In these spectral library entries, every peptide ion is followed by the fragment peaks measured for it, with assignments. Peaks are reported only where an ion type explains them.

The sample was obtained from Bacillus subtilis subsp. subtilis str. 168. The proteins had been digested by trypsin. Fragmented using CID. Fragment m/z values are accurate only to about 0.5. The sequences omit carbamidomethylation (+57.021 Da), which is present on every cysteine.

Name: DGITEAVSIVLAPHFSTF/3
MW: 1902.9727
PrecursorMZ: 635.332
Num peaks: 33
267.1 5 y2
286.2 17 b3
387.3 6 b4
403.8 11 y7++
460.3 11 y8++
484.4 9 b10-H2O++
493.2 20 b10++
498.4 5 b5-H2O
510.1 15 y9++
516.3 5 b5
549.8 32 b11++
585.4 62 b12++
587.3 5 b6
695.1 6 y13++
735.4 100 y6
736.4 18 y6 M+1
759.6 7 y14++
806.4 68 y7
807.4 8 y7 M+1
810.2 53 y15++
819.6 6 b16++
861.2 9 b17-H2O++
866.4 7 y16++
868.5 25 b9-H2O
870.3 16 b17++
886.5 16 b9
919.5 56 y8
920.6 9 y8 M+1
985.6 49 b10
986.6 5 b10 M+1
1018.5 8 y9
1098.6 24 b11
1099.8 7 b11 M+1
Certainty: 99%

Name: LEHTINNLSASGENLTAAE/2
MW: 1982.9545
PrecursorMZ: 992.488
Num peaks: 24
804.5 16 b7-H2O or y8
822.6 21 b7
848.1 40 b16++
883.6 63 b17++
891.4 30 y9
919.1 100 b18++
935.5 73 b8
936.6 20 b8 M+1
962.5 23 y10
963.6 9 y10 M+1
1022.6 22 b9
1049.5 42 y11
1050.6 9 y11 M+1
1075.7 17 b10-H2O
1093.7 36 b10
1094.6 16 b10 M+1
1162.6 17 y12
1163.6 17 b11-NH3
1180.7 24 b11
1181.7 10 b11 M+1
1366.7 28 b13
1367.7 14 b13 M+1
1593.8 42 b15
1595.0 27 b15 M+1
Certainty: 99%

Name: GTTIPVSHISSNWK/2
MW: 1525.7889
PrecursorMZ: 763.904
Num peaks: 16
242.1 3 b3-H2O
355.3 9 b4-H2O
497.3 9 b10++
534.4 7 y4
577.8 51 y10++
621.4 8 y5
734.4 6 y6
754.8 36 precursor-H2O++
871.5 5 y7
958.6 11 y8
959.7 4 y8 M+1
1057.7 5 y9
1154.6 100 y10
1155.7 23 y10 M+1
1194.7 5 b12
1380.8 3 b13
Certainty: 99%